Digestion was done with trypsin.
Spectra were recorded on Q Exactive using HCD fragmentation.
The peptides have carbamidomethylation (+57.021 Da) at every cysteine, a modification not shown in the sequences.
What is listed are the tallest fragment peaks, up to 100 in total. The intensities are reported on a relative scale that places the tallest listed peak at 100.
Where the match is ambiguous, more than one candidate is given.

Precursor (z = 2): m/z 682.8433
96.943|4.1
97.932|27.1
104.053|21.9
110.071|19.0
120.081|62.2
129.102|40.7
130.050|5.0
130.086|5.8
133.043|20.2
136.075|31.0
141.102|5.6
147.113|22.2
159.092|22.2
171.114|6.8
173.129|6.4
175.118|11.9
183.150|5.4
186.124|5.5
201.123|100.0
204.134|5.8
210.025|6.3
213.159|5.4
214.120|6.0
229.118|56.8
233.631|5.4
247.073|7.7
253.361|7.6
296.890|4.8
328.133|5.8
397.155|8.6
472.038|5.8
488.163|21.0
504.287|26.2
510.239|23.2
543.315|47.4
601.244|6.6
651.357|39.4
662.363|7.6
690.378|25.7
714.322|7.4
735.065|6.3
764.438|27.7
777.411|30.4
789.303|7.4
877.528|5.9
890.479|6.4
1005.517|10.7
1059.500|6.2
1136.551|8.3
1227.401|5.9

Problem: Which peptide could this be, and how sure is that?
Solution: DIMDLSFPLEGK (confidence 99%)

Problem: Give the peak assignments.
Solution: 104.053 [imm M] | 120.081 [imm F] | 129.102 [y1-H2O] | 130.086 [y1-NH3] | 147.113 [y1] | 186.124 [y2-H2O] | 201.123 [a2] | 204.134 [y2] | 229.118 [b2] | 247.073 [internal-MD] | 543.315 [y5] | 690.378 [y6] | 777.411 [y7] | 1005.517 [y9] | 1136.551 [y10]

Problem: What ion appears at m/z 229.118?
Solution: That peak, m/z 229.118, is b2: the first 2 residues (DI), charge 1+.

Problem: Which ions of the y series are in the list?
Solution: y1, y2, y5, y6, y7, y9 and y10.